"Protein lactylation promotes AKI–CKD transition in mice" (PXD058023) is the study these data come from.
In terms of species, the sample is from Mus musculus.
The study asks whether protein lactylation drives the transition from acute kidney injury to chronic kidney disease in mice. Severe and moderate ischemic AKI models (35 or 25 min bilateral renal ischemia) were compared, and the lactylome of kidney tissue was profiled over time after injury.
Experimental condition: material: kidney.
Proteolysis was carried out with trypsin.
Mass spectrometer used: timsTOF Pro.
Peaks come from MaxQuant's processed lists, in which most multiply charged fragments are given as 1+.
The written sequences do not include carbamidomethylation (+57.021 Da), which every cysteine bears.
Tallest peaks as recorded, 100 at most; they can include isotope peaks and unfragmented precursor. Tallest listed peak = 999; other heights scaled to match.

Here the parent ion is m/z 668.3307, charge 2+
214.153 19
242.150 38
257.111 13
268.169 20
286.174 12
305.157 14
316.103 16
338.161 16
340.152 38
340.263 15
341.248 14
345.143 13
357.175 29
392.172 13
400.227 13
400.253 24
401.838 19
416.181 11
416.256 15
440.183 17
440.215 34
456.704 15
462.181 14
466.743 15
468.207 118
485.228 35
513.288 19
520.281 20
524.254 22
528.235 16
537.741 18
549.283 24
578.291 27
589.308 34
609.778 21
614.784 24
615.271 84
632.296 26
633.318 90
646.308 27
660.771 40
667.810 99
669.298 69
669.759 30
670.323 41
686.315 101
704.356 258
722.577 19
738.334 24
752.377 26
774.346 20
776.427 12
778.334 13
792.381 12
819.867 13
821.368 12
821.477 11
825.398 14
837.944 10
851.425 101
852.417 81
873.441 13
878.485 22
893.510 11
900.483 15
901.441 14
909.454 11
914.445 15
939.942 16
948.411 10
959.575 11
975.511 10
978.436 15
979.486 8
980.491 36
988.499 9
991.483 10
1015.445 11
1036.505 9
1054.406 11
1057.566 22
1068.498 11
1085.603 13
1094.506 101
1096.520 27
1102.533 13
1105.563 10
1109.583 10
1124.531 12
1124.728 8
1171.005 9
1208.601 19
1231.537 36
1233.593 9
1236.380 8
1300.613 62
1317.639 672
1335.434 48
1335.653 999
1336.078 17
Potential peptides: {"QIDQFASEIER": "98%"}
Precursor mass error: +0.2 ppm
Bond coverage: 5 of 10
Source protein: Dehydrogenase/reductase SDR family member 6 (Bdh2, Q8JZV9)
Residues: 64-74
Organism: Mus musculus
Observed mass: 1334.647 Da
Annotation: a2 214.153, b2 242.150, b3-NH3 340.152, b3 357.175, b4-NH3 468.207, b4 485.228, b5-NH3 615.271, b5 632.296, y5 633.318, b6-NH3 686.315, y6 704.356, y7 851.425, y8 979.486, y9 1094.506, precursor 1335.653